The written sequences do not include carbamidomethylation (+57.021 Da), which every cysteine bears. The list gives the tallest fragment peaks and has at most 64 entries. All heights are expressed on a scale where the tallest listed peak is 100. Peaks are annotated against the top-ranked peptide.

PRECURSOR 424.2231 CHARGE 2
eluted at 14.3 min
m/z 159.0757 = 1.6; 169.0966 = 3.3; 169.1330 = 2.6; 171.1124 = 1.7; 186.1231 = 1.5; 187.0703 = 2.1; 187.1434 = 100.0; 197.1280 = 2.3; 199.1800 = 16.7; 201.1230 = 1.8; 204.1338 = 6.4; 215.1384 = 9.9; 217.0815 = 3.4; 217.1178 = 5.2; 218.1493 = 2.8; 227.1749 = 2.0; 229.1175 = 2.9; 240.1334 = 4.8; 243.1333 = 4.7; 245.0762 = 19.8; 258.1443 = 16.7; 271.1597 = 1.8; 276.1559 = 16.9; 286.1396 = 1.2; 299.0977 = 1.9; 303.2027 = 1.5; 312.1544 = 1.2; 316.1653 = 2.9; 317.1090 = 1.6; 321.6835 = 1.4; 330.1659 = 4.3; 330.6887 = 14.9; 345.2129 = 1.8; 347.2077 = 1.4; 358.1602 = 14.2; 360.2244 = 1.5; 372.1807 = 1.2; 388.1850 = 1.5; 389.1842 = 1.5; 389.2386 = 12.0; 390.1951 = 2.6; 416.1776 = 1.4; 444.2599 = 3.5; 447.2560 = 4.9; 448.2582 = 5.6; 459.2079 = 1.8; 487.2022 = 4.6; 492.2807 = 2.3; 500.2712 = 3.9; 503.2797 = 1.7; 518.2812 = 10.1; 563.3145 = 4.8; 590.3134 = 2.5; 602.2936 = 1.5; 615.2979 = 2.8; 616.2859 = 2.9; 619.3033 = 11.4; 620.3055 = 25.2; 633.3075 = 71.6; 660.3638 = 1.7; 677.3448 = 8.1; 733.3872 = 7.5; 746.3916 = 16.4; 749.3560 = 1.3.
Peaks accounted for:
| m/z | ion |
|---|---|
| 276.16 | y2 |
| 389.24 | y3 |
| 518.28 | y4 |
| 633.31 | y5 |
| 746.39 | y6 |
| 215.14 | b2 |
| 330.17 | b3 |
| 459.21 | b4 |
| 258.14 | y2-18 |
| 500.27 | y4-18 |
| 615.30 | y5-18 |
| 616.29 | y5-17 |
| 197.13 | b2-18 |
| 312.15 | b3-18 |
| 187.14 | a2 |
| 201.12 | LD-28 internal |
| 217.08 | DE-28 internal |
| 229.12 | LD internal |
| 243.13 | EI internal |
| 245.08 | DE internal |
| 358.16 | LDE internal |
| 487.20 | DEIE internal |
Top candidate: TLDEIEK (85%) or TIDELEK (15%)
I/L variants: identical fragment masses.
Mods: none
Chemical formula: C36H62N8O15
Precursor mass error: -2.1 ppm
Share of listed intensity explained: 65%
Bond coverage: 5 of 6
Order not shown by the fragments: E6-K7

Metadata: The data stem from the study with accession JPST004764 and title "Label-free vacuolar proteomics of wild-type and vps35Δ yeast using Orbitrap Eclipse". The sample was obtained from Saccharomyces cerevisiae. The sample: strain: BY4741; material: isolated vacuoles; genotype: vps35 deletion; time: stationary phase. The protease used was trypsin. Measured on Orbitrap Eclipse (HCD).